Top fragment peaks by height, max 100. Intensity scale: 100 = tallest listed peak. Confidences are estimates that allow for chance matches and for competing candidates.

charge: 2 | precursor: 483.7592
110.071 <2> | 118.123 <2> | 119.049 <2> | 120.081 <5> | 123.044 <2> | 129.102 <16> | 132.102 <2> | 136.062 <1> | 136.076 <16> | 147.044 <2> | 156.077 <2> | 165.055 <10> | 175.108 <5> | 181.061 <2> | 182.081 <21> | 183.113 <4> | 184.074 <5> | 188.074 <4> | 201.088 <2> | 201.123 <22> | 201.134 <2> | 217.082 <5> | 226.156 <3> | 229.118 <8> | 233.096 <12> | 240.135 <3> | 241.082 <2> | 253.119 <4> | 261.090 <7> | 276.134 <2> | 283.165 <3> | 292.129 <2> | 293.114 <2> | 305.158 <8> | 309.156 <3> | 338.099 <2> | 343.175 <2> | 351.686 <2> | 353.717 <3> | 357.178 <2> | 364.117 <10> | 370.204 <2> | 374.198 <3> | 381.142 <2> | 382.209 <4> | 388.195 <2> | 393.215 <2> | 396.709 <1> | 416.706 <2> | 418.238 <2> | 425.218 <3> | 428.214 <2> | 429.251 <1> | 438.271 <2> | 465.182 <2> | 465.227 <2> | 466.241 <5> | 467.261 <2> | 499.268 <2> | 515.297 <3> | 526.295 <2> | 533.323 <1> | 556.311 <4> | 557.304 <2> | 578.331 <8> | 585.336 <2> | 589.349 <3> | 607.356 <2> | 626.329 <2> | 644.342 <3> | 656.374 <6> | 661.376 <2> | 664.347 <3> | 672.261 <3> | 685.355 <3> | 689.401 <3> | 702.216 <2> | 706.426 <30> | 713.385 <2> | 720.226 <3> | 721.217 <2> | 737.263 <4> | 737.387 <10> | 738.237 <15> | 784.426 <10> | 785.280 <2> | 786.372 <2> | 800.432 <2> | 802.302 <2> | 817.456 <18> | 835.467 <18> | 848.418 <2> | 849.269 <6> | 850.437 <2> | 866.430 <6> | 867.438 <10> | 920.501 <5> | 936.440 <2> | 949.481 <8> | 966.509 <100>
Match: MEKKFQGV
How sure: 99%
Formula: C43H71N11O12S
Monoisotopic mass: 965.5004 Da
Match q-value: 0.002
From protein: Myeloid cell nuclear differentiation antigen (MNDA, P41218)
Location: 52-59
Organism: Homo sapiens
Peak identities: 966.509 = precursor, 706.426 = y6, 835.467 = y7, 817.456 = y7-H2O, 233.096 = a2, 578.331 = y5, 261.090 = b2, 120.081 = imm F, 175.108 = y2, 353.717 = y6(2+), 689.401 = y6-NH3, 425.218 = b7(2+), 664.347 = b5, 388.195 = b6-NH3(2+), 418.238 = y7(2+), 416.706 = b7-NH3(2+), 499.268 = b4-H2O, 396.709 = b6(2+)

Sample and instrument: The sample under study is from Homo sapiens. The sample: material: primary tumor tissue (large intestine); clinical group: colorectal adenocarcinoma; extract: HLA class I peptides (W6/32 immunoprecipitation). Enzyme: none (no digestion step). The spectra were recorded on Orbitrap Ascend.